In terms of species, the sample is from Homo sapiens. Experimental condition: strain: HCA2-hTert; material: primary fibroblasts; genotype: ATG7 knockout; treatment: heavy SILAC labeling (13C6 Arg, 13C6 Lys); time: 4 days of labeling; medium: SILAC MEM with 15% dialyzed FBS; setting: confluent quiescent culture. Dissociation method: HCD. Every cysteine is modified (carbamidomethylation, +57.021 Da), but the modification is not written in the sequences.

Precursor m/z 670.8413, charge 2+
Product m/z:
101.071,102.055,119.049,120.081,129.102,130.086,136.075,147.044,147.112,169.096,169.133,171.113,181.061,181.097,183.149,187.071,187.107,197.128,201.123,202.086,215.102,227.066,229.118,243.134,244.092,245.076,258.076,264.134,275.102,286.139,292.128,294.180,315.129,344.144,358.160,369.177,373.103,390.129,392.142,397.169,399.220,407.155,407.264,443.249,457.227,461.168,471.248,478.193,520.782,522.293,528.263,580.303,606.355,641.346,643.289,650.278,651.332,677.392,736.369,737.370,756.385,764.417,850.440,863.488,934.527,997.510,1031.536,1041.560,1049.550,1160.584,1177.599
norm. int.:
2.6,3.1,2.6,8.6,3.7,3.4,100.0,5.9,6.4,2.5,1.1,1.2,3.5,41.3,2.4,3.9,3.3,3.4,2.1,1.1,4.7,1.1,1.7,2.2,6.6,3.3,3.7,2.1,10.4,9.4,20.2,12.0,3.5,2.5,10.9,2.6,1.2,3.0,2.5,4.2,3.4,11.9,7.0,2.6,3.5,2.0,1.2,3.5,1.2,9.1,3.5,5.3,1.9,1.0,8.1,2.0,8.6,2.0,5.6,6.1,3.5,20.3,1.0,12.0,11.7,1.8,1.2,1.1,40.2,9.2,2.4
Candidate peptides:
1. YQDAVLEDIFK | 99%
Explained intensity: 74%
Bond coverage: 10 of 10
Source protein: Peptidyl-prolyl cis-trans isomerase FKBP7 (FKBP7, Q9Y680)
Organism: Homo sapiens
Residues the ladder does not order: none
Peak annotations:
* 101.071 = imm Q
* 102.055 = imm E
* 120.081 = imm F
* 129.102 = y1-H2O
* 130.086 = y1-NH3
* 136.075 = imm Y
* 147.112 = y1
* 171.113 = internal AV
* 187.071 = internal DA
* 201.123 = internal DI-CO
* 227.066 = internal ED-H2O
* 229.118 = internal DI
* 243.134 = internal LE
* 244.092 = internal QD
* 245.076 = internal ED
* 264.134 = a2
* 275.102 = b2-NH3
* 286.139 = internal DAV
* 292.128 = b2
* 294.180 = y2
* 315.129 = internal QDA
* 358.160 = internal LED
* 390.129 = b3-NH3
* 399.220 = internal DAVL
* 407.155 = b3
* 407.264 = y3
* 457.227 = internal VLED
* 461.168 = b4-NH3
* 478.193 = b4
* 522.293 = y4
* 580.303 = y10-H2O 2+
* 651.332 = y5
* 764.417 = y6
* 863.488 = y7
* 934.527 = y8
* 1031.536 = y9-H2O
* 1049.550 = y9
* 1160.584 = y10-NH3
* 1177.599 = y10